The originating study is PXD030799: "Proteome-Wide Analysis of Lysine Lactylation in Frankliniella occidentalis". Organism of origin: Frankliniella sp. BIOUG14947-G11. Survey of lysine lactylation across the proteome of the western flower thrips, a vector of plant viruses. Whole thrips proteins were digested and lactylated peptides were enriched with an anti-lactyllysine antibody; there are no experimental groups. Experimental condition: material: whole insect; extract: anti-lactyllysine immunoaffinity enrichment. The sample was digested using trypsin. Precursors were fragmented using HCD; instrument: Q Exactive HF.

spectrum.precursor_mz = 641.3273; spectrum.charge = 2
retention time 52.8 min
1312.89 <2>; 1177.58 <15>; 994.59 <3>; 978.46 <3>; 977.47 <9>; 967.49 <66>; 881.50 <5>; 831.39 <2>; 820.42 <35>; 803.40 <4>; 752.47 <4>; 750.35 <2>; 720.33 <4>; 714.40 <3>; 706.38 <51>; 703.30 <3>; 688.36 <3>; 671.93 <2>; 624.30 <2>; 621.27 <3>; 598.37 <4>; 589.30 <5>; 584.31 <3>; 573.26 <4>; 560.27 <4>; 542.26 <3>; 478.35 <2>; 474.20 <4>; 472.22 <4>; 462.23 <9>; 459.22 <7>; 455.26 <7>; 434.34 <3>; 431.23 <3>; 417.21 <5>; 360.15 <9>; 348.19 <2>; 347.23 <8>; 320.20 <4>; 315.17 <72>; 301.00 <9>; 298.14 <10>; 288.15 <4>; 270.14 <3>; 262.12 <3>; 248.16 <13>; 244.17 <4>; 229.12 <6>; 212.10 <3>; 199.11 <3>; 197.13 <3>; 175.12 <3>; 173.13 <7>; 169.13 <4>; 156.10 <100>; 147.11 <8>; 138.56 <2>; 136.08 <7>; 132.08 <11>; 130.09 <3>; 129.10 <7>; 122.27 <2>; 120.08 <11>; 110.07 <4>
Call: NK[+72.0211]FNPFDVTK
Probability: 0.90
Formula: C59H88N14O18
Calculated monoisotopic mass: 1280.6401 Da
Error: -0.0 ppm
Matched intensity: 55%
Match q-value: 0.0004
Ions assigned:
1312.89 <2> [none]; 1177.58 <15> [none]; 994.59 <3> [none]; 978.46 <3> [none]; 977.47 <9> [none]; 967.49 <66> [y8+]; 881.50 <5> [none]; 831.39 <2> [none]; 820.42 <35> [y7+]; 803.40 <4> [y7-NH3+]; 752.47 <4> [none]; 750.35 <2> [none]; 720.33 <4> [none]; 714.40 <3> [none]; 706.38 <51> [y6+]; 703.30 <3> [none]; 688.36 <3> [y6-H2O+]; 671.93 <2> [none]; 624.30 <2> [none]; 621.27 <3> [none]; 598.37 <4> [none]; 589.30 <5> [none]; 584.31 <3> [y9++]; 573.26 <4> [none]; 560.27 <4> [none]; 542.26 <3> [none]; 478.35 <2> [none]; 474.20 <4> [NPFD internal]; 472.22 <4> [none]; 462.23 <9> [b3+]; 459.22 <7> [PFDV internal]; 455.26 <7> [none]; 434.34 <3> [none]; 431.23 <3> [none]; 417.21 <5> [none]; 360.15 <9> [PFD internal]; 348.19 <2> [K[+72.0211]F internal]; 347.23 <8> [y3+]; 320.20 <4> [K[+72.0211]F-CO internal]; 315.17 <72> [b2+]; 301.00 <9> [none]; 298.14 <10> [b2-NH3+]; 288.15 <4> [none]; 270.14 <3> [none]; 262.12 <3> [FN internal]; 248.16 <13> [y2+]; 244.17 <4> [none]; 229.12 <6> [none]; 212.10 <3> [NP internal]; 199.11 <3> [none]; 197.13 <3> [none]; 175.12 <3> [none]; 173.13 <7> [none]; 169.13 <4> [none]; 156.10 <100> [none]; 147.11 <8> [y1+]; 138.56 <2> [none]; 136.08 <7> [none]; 132.08 <11> [none]; 130.09 <3> [y1-NH3+]; 129.10 <7> [y1-H2O+]; 122.27 <2> [none]; 120.08 <11> [imm(F)]; 110.07 <4> [none]